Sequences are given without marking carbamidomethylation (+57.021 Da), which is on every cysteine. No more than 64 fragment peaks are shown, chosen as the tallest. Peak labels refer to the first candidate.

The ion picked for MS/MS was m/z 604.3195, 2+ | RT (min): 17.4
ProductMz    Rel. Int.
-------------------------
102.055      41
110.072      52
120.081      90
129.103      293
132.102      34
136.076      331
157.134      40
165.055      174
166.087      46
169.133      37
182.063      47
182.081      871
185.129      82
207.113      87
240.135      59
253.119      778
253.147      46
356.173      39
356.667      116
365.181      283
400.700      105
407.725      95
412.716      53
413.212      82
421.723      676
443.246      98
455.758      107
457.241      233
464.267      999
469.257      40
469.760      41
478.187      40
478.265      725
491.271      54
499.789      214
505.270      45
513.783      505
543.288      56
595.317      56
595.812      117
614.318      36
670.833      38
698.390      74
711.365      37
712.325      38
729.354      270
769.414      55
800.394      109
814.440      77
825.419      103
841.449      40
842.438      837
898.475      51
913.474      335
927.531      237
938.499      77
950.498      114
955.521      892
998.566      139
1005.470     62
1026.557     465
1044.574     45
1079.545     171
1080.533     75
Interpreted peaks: 182.081 y1; 253.119 y2; 950.498 y8; 1079.545 y9; 543.288 b4; 729.354 b6; 365.181 b6^2+; 842.438 b7; 421.723 b7^2+; 955.521 b8; 478.265 b8^2+; 1026.557 b9; 513.783 b9^2+; 240.135 b2-H2O; 712.325 b6-NH3; 356.173 b6-H2O^2+; 356.667 b6-NH3^2+; 825.419 b7-NH3; 412.716 b7-H2O^2+; 413.212 b7-NH3^2+; 938.499 b8-NH3; 469.257 b8-H2O^2+; 505.270 b9-NH3^2+; 814.440 a7; 927.531 a8; 998.566 a9; 595.317 precursor-H2O^2+; 595.812 precursor-NH3^2+; 157.134 internal-IA-CO; 185.129 internal-IA; 102.055 E immonium; 136.076 Y immonium; 469.760 b8-H2O^2+ 13C
Proposed peptide: KEERADLIAY [0.99]
Modifications: none | Elemental formula: C53H86N14O18 | Theoretical neutral mass: 1206.6245 Da | Mass error: -0.0 ppm | Explained intensity: 69% | Bond coverage: 7 of 9 | Species: Homo sapiens | Specificity: one end was not made by the enzyme

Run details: The sample was prepared from Homo sapiens. Experimental condition: material: sperm; extract: acid-extracted protamines, gel bands of protamine 1 and 2. The protease used was chymotrypsin. Acquired on Orbitrap Fusion Lumos.